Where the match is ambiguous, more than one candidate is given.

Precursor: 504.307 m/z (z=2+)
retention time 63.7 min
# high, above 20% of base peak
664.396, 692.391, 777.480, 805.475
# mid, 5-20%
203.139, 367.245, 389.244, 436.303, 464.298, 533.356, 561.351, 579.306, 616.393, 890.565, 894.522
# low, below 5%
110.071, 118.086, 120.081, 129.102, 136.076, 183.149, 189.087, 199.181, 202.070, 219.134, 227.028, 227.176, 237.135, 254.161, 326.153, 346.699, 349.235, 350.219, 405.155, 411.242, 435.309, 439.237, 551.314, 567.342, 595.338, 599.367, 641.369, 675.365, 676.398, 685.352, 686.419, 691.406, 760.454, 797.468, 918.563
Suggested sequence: LPRPPMLLA
Estimated confidence: confident, 99%
Also possible: n/a
PTMs: none
Intensity explained: 88%
Protein's organism: Homo sapiens
Measured neutral mass: 1006.599 Da
Residues the ladder does not order: none
Fragment matches: a2 at 183.15; int. LL-CO at 199.18; y2 at 203.14; int. LL at 227.18; int. PR at 254.16; int. PPM at 326.15; b6 2+ at 346.70; b3-H2O at 349.24; b3-NH3 at 350.22; b3 at 367.25; a4 at 436.30; int. PPML at 439.24; b4 at 464.30; a5 at 533.36; b5 at 561.35; int. PRPPM at 579.31; y6 at 641.37; a6 at 664.40; b6-NH3 at 675.37; b6 at 692.39; a7 at 777.48; y7 at 797.47; b7 at 805.48; a8 at 890.57; y8 at 894.52; b8 at 918.56

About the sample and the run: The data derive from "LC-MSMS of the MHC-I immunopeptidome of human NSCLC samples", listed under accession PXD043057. The sample was obtained from Homo sapiens. No digest: the peptides were measured without adding a protease. Acquisition was done on orbitrap.